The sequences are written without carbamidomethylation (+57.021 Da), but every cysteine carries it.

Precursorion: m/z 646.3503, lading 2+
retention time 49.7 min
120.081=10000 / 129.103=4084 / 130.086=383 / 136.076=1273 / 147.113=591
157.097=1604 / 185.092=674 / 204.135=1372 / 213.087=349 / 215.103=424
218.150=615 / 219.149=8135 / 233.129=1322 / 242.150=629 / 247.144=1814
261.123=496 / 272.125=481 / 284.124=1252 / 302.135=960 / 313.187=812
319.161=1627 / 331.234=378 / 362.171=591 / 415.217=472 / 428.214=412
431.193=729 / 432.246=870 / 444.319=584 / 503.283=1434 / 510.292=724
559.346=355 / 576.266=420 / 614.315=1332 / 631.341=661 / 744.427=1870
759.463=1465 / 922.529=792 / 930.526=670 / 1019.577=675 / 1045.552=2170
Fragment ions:
| m/z | ion |
|---|---|
| 147.113 | y1+ +K |
| 204.135 | y2+ +G |
| 319.161 | y3+ +D |
| 432.246 | y4+ +I |
| 503.283 | y5+ +A |
| 631.341 | y6+ +Q |
| 744.427 | y7+ +L |
| 930.526 | y9+ +SV |
| 1045.552 | y10+ +D |
| 247.144 | b2+ +FV |
| 362.171 | b3+ +D |
| 129.103 | y1-H2O+ |
| 130.086 | y1-NH3+ |
| 302.135 | y3-NH3+ |
| 415.217 | y4-NH3+ |
| 614.315 | y6-NH3+ |
| 431.193 | b4-H2O+ |
| 219.149 | a2+ |
| 215.103 | int. VD |
| 242.150 | int. LQ |
| 313.187 | int. LQA |
| 428.214 | int. QAID |
| 120.081 | imm. F |
Putative peptide: FVDSVLQAIDGK
Certainty: 99%
PTMs: none
Precursor mass error: +3.2 ppm
Share of listed intensity explained: 76%
Neutral mass: 1290.686 Da
Looks chimeric with: GVDPYSLDLLAK/2 at m/z 645.85, with b2+ 157.097, y2+ 218.150, b3+ 272.125, y3+ 331.234, y4+ 444.319, y5+ 559.346, y7+ 759.463, y8+ 922.529, y9+ 1019.577

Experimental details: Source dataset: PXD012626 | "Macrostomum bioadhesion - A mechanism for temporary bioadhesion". The biological source of the sample is Macrostomum lignano. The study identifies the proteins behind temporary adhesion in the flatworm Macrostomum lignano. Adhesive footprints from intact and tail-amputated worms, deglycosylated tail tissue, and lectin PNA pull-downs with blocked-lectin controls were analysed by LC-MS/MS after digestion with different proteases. The sample: strain: DV1; material: tail tissue; extract: deglycosylated. Digestion was done with trypsin. Spectra were recorded on Q Exactive using HCD fragmentation.